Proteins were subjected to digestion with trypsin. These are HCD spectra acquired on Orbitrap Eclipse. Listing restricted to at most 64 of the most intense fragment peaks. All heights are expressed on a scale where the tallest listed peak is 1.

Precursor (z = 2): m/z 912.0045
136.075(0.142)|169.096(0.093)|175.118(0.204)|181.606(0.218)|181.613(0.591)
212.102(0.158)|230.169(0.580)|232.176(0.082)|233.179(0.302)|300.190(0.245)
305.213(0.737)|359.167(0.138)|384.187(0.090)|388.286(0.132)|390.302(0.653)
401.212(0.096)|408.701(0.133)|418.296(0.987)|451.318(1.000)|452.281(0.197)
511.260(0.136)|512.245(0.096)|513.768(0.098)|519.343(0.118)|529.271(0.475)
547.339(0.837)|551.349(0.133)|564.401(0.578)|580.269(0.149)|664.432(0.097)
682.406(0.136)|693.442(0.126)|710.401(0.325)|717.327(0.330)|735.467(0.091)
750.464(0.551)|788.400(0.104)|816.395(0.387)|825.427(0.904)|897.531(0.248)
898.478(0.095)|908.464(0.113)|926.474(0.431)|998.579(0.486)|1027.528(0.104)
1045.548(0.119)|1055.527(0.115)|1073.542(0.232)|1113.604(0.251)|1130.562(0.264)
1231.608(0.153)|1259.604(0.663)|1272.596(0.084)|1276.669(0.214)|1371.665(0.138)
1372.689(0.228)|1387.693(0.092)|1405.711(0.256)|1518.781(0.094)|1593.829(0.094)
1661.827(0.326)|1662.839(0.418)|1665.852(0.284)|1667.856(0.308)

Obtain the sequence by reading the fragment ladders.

The uncharged mass of the precursor at m/z 912.0045 (2+) is 1821.994 Da.

y series, read from the C-terminus, starting from water plus a proton (19.018):
y1 451.318: +432.300 = K(+304.21)
y2 564.401: +113.083 = L/I
y3 693.442: +129.041 = E
y4 750.464: +57.022 = G
y5 897.531: +147.067 = F
y6 998.579: +101.048 = T
y7 1113.604: +115.025 = D
y8 1276.669: +163.065 = Y
y9 1405.711: +129.042 = E
Subtracting the last y ion from MH+: 417.29 = L/I with the terminal +304.21

Reading from the N-terminal end, the b series starts at a proton (1.007):
b1 418.296: +417.289 = L/I with the terminal +304.21
b2 547.339: +129.043 = E
b3 710.401: +163.062 = Y
b4 825.427: +115.026 = D
b5 926.474: +101.047 = T
b6 1073.542: +147.068 = F
b7 1130.562: +57.020 = G
b8 1259.604: +129.042 = E
b9 1372.689: +113.085 = L/I
From the final b ion to the whole peptide (MH+ minus water): 432.30 = K(+304.21)

Sequence matched: [+304.2071]-IEYDTFGELK[+304.2071] (theoretical mass 1822.001 Da). Note that the steps do not separate L from I.

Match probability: 99%
Assignments: 136.075 Y immonium; 305.213 cleaved tag; 390.302 a1; 418.296 b1; 451.318 y1; 519.343 a2; 547.339 b2; 564.401 y2; 682.406 a3; 693.442 y3; 710.401 b3; 750.464 y4; 825.427 b4; 897.531 y5; 898.478 a5; 908.464 b5-H2O; 926.474 b5; 998.579 y6; 1045.548 a6; 1055.527 b6-H2O; 1073.542 b6; 1113.604 y7; 1130.562 b7; 1231.608 a8; 1259.604 b8; 1276.669 y8; 1372.689 b9; 1387.693 y9-H2O; 1405.711 y9